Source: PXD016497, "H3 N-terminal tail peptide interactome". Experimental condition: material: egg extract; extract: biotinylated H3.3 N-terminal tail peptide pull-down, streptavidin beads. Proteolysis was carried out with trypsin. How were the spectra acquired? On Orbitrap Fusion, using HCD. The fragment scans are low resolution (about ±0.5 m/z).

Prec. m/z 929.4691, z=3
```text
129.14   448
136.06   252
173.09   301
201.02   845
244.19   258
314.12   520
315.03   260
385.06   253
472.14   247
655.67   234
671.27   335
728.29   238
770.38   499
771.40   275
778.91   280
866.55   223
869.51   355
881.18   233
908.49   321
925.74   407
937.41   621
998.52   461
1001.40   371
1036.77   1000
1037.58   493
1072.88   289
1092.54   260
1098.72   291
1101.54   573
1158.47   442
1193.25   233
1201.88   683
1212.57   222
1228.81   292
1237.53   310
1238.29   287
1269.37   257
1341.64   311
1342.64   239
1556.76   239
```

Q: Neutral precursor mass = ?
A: 2785.385 Da = 3 × (m/z − 1.00728).

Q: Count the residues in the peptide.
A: Number of residues: 26.

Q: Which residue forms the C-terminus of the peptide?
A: The residue is lysine (K).

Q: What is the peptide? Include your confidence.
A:
1. AELASNEAQDCVTIEDVEVVSLRAPK [firm]

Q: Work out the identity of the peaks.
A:
173.09	a2
201.02	b2
244.19	y2
314.12	b3
385.06	b4
472.14	b5
671.27	y6
728.29	y13 2+ or y20-H2O 3+
770.38	y7
771.40	y7 isotope
778.91	y14 2+ or b15-H2O 2+
869.51	y8
937.41	y17 2+
998.52	y9
1001.40	y18 2+ or a10
1036.77	y19 2+
1092.54	y20-NH3 2+ or y20-H2O 2+
1101.54	y20 2+
1158.47	b22 2+ or y21 2+
1201.88	y22 2+
1212.57	y11
1237.53	y23 2+
1341.64	y12
1342.64	y12 isotope